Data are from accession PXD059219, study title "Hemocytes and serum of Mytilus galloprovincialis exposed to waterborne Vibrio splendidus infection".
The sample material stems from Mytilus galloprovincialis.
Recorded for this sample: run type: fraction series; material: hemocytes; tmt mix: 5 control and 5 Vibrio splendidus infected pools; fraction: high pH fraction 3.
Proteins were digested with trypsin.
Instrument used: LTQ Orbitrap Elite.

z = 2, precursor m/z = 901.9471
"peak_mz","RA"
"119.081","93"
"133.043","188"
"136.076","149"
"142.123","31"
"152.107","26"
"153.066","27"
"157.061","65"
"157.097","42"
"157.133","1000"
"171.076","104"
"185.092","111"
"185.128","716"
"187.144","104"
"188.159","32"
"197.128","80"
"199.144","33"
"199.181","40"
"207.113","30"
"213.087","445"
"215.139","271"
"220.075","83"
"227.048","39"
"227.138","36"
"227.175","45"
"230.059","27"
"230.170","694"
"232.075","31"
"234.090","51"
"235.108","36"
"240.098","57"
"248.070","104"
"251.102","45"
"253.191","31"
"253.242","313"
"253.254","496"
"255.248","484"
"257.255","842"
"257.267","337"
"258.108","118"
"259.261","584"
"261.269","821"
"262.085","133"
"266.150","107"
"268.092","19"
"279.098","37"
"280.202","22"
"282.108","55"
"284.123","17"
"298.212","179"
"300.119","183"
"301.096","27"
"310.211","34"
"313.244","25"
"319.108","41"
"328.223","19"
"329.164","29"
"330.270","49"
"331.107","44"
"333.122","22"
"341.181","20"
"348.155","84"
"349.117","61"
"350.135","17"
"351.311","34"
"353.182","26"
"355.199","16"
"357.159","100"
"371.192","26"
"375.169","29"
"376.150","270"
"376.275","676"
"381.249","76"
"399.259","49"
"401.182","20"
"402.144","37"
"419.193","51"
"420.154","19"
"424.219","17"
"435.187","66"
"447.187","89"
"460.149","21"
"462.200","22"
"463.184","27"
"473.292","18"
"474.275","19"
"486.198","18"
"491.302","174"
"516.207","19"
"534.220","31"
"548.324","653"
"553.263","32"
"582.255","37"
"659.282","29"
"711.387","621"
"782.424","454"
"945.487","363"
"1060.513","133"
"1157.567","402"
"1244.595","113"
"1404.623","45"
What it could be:
  AILTC(+57.02)SPDYAYGDK(+229.16), probability 0.99
Mods: carbamidomethylation on C5 and a TMT 6/10/11-plex tag on K14
Elemental formula: C77[13C]4H124N17[15N]O26S
Bonds covered: 12 of 13
From protein: peptidylprolyl isomerase (MGAL_10B090571, A0A8B6EBJ6)
Order not shown by the fragments: A1-I2
Identified fragments: 133.043: immonium C(cam); 136.076: immonium Y; 157.133: a2; 185.128: b2; 230.170: cleaved tag; 280.202: b3-H2O; 282.108: internal SPD-H2O; 298.212: b3; 300.119: internal SPD; 310.211: internal ILT-H2O; 328.223: internal ILT; 331.107: internal TC(+57.02)S-H2O; 349.117: internal TC(+57.02)S; 350.135: internal DYA; 357.159: internal LTC(+57.02)-H2O; 375.169: internal LTC(+57.02); 376.150: internal PDY; 376.275: y1; 381.249: b4-H2O; 399.259: b4; 447.187: internal PDYA; 460.149: internal C(+57.02)SPD; 462.200: internal LTC(+57.02)S; 463.184: internal SPDY; 473.292: y2-H2O; 474.275: y2-NH3; 491.302: y2; 548.324: y3; 711.387: y4; 782.424: y5; 945.487: y6; 1060.513: y7; 1157.567: y8; 1244.595: y9; 1404.623: y10